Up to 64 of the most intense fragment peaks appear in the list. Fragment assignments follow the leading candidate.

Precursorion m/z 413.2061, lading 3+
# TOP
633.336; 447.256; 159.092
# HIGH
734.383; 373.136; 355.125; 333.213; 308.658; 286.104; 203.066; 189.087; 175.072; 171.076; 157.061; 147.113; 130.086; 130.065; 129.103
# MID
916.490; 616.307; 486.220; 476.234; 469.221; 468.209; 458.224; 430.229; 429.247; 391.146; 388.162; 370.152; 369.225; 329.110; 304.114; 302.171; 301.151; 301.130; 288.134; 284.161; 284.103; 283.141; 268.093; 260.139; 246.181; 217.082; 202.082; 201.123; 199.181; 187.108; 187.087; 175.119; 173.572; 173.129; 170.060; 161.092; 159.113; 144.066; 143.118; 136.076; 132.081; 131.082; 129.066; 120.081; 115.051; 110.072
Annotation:
ion	m/z
y1	147.113
y2	246.181
y3	333.213
y4	447.256
y5	633.336
y6	734.383
b2	203.066
b3	304.114
b4	391.146
y1-H2O	129.103
y1-NH3	130.086
y4-H2O	429.247
y4-NH3	430.229
y5-NH3	616.307
y5-NH3 2+	308.658
y8-H2O	916.490
b3-H2O	286.104
b4-H2O	373.136
b5-H2O	486.220
a2	175.072
int. SV-CO	159.113
int. TS-CO	161.092
int. TS-H2O	171.076
int. SL-CO	173.129
int. SV	187.108
int. TS	189.087
int. SL	201.123
int. NS	202.082
int. DT	217.082
int. TW-CO	260.139
int. NSV-H2O	283.141
int. TSL-H2O	284.161
int. TW	288.134
int. WN	301.130
int. NSV	301.151
int. TSL	302.171
int. WNS-H2O	370.152
int. WNS	388.162
W immonium	159.092
Top candidate: SDTSLTWNSVK
Certainty: almost certain
Mods: none; Molecular formula: C53H84N14O20; Mass error: -1.7 ppm; From protein: Lactotransferrin (LTF, P02788); Position in protein: 463-473; Taxon: Homo sapiens; Residues whose order the peaks leave open: S1-D2

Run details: Species sampled: Homo sapiens. Sample details: material: saliva; clinical group: healthy; fraction: 1. Peptides were produced with trypsin as the protease. Fragmented using HCD.